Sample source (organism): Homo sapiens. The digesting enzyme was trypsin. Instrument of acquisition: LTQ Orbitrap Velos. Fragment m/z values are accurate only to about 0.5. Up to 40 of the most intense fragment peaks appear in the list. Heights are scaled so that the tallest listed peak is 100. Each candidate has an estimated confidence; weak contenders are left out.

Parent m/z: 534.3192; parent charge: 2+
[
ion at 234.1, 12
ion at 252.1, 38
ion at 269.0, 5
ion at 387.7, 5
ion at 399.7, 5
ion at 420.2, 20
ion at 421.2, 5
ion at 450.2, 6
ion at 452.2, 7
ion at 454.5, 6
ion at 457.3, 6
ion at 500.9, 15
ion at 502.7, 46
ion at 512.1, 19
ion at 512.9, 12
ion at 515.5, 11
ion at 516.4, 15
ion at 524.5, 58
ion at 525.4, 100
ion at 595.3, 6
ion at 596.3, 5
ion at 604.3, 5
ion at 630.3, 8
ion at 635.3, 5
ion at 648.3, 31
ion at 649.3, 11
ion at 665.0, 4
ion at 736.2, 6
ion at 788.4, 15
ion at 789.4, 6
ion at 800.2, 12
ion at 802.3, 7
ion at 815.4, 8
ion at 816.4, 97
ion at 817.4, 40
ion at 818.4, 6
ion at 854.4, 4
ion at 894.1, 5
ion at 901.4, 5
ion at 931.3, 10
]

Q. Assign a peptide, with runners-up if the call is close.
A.
* R(+10)VPSPTPAPK(+8) (prob. 0.99)

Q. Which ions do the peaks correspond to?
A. 252.1 = y2; 420.2 = y4; 802.3 = y8; 901.4 = y9; 450.2 = b4; 648.3 = b6; 816.4 = b8; 234.1 = y2-H2O; 630.3 = b6-H2O; 788.4 = a8; 525.4 = p-H2O++; 421.2 = y4 M+1; 649.3 = b6 M+1; 817.4 = b8 M+1